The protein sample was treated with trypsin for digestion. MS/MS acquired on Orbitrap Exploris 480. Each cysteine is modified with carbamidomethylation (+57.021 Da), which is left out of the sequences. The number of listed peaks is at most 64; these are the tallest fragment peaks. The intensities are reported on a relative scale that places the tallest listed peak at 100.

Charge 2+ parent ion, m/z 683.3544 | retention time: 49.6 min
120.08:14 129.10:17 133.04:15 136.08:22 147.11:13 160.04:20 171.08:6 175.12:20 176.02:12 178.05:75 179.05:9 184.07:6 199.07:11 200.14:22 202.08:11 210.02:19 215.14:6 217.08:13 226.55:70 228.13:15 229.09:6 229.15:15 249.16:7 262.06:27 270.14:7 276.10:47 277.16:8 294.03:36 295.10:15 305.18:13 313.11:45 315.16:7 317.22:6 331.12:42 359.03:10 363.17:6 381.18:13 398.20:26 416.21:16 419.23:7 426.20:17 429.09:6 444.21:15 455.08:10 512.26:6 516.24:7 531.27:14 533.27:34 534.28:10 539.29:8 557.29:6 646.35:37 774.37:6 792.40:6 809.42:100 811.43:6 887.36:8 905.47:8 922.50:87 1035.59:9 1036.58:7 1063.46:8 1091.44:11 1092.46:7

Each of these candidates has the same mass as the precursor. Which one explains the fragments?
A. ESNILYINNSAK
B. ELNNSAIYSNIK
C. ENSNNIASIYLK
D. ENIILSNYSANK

Candidate A, ESNILYINNSAK.

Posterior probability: 99%
Ions assigned: {"y1-H2O": 129.10, "immonium Y": 136.08, "y1": 147.11, "internal SN-H2O": 184.07, "b2-H2O": 199.07, "y2-H2O": 200.14, "internal SN": 202.08, "b2": 217.08, "internal NI": 228.13, "internal NN": 229.09, "internal LY-CO": 249.16, "internal LY": 277.16, "y3": 305.18, "b3-H2O": 313.11, "y6-NH3 2+": 315.16, "b3": 331.12, "a4": 416.21, "y4": 419.23, "b4-H2O": 426.20, "b4": 444.21, "y5-NH3": 516.24, "y5": 533.27, "b5-H2O": 539.29, "b5": 557.29, "y6": 646.35, "y7": 809.42, "y8-NH3": 905.47, "y8": 922.50, "y9": 1035.59}